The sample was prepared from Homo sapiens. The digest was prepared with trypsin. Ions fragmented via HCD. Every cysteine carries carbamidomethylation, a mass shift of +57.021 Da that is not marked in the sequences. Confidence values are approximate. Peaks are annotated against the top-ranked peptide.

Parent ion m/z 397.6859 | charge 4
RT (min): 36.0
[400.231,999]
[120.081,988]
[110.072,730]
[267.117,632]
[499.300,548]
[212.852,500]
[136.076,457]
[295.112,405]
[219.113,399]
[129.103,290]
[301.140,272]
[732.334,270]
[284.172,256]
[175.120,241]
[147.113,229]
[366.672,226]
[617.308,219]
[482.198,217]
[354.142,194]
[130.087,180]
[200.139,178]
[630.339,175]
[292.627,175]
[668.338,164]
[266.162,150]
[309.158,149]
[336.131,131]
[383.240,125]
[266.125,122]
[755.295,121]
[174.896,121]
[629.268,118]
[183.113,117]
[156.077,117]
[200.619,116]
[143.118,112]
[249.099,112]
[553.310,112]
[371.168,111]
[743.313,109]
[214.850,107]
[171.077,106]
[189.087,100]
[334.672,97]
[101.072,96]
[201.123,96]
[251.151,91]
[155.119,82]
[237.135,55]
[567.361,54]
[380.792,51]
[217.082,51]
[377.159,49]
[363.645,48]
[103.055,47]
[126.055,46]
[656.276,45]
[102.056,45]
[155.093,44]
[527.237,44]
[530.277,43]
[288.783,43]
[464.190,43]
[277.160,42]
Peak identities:
- y1 +K, 147.113
- y2 +H, 284.172
- y3 +V, 383.240
- y4 +M[Oxidation], 530.277
- y5 +S, 617.308
- y5++, 309.158
- y6 +D, 732.334
- y6++, 366.672
- b2 +SE, 217.082
- b3 +H, 354.142
- b4 +Q, 482.198
- b5 +F, 629.268
- b6 +N, 743.313
- y1-H2O, 129.103
- y1-NH3, 130.087
- y2-H2O, 266.162
- y5-CH4SO, 553.310
- y5-CH4SO++, 277.160
- y6-CH4SO, 668.338
- y6-CH4SO++, 334.672
- b3-H2O, 336.131
- b4-H2O, 464.190
- b6-NH3++, 363.645
- a2, 189.087
- internal HQFN, 527.237
- imm Q, 101.072
- imm E, 102.056
- imm H, 110.072
- imm F, 120.081
Putative peptide: SEHQFNIDSM[Oxidation]VHK (prob. 99%)
Molecular formula: C67H102N20O23S | Calculated monoisotopic mass: 1586.7147 Da | Mass error: -0.2 ppm | Explained intensity: 44% | Bond coverage: 11 of 12 | Source protein: Protein arginine N-methyltransferase 3 (PRMT3, O60678) | Organism: Homo sapiens | Observed mass: 1586.714 Da